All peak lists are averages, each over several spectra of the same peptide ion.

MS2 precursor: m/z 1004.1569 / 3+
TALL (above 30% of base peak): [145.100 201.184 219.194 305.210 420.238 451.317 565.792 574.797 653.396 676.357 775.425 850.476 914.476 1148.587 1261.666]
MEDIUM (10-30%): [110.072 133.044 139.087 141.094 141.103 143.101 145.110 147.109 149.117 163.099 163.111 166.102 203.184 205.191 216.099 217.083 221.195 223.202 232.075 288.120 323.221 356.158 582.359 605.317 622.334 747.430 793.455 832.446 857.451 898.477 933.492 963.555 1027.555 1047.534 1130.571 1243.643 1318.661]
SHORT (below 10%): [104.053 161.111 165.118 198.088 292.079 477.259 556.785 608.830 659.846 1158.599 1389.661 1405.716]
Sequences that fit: {"[+304.2054]-N[+0.9840]GQAVGTNTIGSSEAC[+57.0215]MLGGM[+15.9949]AMK[+304.2054]": 0.99}
PTMs: an iTRAQ 8-plex tag on the N-terminus, deamidation on N1, carbamidomethylation on C16, oxidation on M21 and an iTRAQ 8-plex tag on K24
Molecular formula: C108[13C]14H208N34[15N]2O43S4
Theoretical neutral mass: 3009.4489 Da
Explained intensity: 58%
Cleavages seen: 19 of 23
Residues the ladder does not order: G11-S12, S13-E14, A15-C16, G20-M21
Labelled peaks: 104.053 imm M, 133.044 imm C(cam), 198.088 TN-18 internal, 216.099 TN internal, 217.083 SE internal, 232.075 AC[+57.0215] internal, 288.120 SEA internal, 292.079 C[+57.0215]M internal, 305.210 whole tag, 420.238 b1, 451.317 y1, 477.259 b2, 582.359 y2, 605.317 b3, 653.396 y3, 676.357 b4, 747.430 a5, 775.425 b5, 793.455 y5-64, 832.446 b6, 850.476 y6-64, 857.451 y5, 914.476 y6, 933.492 b7, 963.555 y7-64, 1027.555 y7, 1047.534 b8, 1130.571 b9-18, 1148.587 b9, 1158.599 y8, 1243.643 b10-18, 1261.666 b10, 1389.661 y10, 1405.716 b12

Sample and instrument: Sampled organism(s): Escherichia coli. Fragmentation used: HCD.